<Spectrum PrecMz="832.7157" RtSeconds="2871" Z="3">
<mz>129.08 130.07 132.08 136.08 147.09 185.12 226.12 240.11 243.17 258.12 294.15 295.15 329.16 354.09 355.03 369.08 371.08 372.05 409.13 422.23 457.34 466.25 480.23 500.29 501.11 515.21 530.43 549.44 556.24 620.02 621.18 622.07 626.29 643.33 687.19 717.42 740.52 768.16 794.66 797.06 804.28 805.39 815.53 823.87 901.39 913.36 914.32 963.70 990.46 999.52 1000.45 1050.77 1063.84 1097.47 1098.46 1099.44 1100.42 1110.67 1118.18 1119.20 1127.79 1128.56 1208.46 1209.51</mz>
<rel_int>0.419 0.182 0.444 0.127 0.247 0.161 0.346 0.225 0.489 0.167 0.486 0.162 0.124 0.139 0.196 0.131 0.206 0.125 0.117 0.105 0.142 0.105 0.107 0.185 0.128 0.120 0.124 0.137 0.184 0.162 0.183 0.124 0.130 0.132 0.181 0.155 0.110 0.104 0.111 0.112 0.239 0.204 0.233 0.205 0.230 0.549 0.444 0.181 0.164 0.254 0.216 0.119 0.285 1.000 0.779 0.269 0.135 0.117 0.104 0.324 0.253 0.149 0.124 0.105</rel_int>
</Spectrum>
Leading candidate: NQQEASVEKEQQPSPEMFDFK
Confidence in the match: 99%
Intensity explained: 46%
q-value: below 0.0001
Order not fixed by the main ion series: N1-Q2, S6-Q12, P15-E16
Peak identities:
129.08  y1-H2O+
147.09  y1+
226.12  b2-NH3+
243.17  b2+
294.15  y2+
354.09  b3-NH3+
371.08  b3+
409.13  y3+
457.34  y7++
500.29  b4+
549.44  y9++
556.24  y4+
687.19  y5+
913.36  y7+
963.70  y16++
1000.45  y8+
1097.47  y9+
1098.46  y9+ iso1
1127.79  y19++
1208.46  y10-NH3+
1209.51  y10-NH3+ iso1

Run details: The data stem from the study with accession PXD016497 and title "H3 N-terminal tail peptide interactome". Organism of origin: Xenopus laevis. Sample details: material: egg extract; extract: biotinylated H3.3 N-terminal tail peptide pull-down, streptavidin beads. The digest was prepared with trypsin. Fragmentation was carried out by HCD, with Orbitrap Fusion as the instrument. Fragments were measured at unit resolution, so match them within 0.5 m/z.